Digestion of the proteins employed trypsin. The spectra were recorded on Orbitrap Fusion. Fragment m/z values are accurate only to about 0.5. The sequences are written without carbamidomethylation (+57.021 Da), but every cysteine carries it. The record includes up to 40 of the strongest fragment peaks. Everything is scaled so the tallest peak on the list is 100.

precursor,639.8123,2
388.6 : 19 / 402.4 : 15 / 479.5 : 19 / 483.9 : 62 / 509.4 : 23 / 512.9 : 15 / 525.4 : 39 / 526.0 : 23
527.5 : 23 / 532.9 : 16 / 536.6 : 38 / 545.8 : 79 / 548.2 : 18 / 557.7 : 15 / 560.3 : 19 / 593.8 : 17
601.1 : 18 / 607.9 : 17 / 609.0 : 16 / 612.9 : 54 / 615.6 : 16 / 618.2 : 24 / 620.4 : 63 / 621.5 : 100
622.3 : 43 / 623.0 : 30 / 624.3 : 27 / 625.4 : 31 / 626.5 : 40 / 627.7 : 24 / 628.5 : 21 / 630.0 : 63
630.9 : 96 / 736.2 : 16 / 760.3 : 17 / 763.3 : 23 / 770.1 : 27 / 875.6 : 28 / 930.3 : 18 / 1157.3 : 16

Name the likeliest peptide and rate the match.
#1 STSQDEAGTAAIK (confidence 99%)

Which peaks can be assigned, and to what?
y4+ at 402.4, y6+ +GT at 560.3, y8+ +EA at 760.3, y9+ +D at 875.6, y11++ +SQ at 545.8, b10-H2O+ at 930.3, prec-H2O++ at 630.9

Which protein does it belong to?
HP domain-containing protein (KP509_23G079800, A0A8T2S3K6), residues 72 to 84.